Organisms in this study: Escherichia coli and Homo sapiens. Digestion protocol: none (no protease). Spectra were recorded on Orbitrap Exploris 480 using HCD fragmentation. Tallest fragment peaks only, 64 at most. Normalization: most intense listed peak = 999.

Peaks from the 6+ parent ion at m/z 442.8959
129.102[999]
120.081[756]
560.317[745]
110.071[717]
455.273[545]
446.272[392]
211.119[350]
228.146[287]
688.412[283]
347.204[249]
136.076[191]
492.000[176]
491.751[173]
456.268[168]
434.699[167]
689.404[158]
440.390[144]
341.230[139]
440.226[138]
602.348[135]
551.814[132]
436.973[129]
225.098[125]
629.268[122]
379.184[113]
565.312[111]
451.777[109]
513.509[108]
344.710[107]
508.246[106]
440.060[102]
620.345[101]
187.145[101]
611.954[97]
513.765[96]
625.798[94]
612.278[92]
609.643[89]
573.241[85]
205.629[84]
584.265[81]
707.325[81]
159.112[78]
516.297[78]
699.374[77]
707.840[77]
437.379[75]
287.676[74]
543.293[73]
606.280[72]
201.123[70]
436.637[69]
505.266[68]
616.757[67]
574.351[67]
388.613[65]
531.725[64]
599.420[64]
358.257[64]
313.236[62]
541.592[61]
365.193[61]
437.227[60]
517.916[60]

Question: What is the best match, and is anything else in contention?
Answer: ARLNFSHGTHEYHAETIKNVRTA
Probability: 99%

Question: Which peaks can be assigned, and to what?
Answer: immonium H at 110.07, immonium F at 120.08, immonium Y at 136.08, b2-NH3+ at 211.12, internal-SH at 225.10, b2+ at 228.15, a3+ at 313.24, b3+ at 341.23, y6++ at 344.71, y3+ at 347.20, parent-NH3^6 at 440.06, parent-NH3^6 isotope at 440.23, parent-NH3^6 2nd isotope at 440.39, y4+ at 446.27, y8++ at 451.78, b4+ at 455.27, y9++ at 516.30, y5-NH3+ at 543.29, y10++ at 551.81, y5+ at 560.32, b15+++ at 584.27, b5+ at 602.35, y16+++ at 609.64, y11++ at 620.35, b11++ at 625.80, y6+ at 688.41

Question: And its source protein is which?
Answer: Pyruvate kinase PKM (PKM, P14618, Homo sapiens), residues 72 to 94.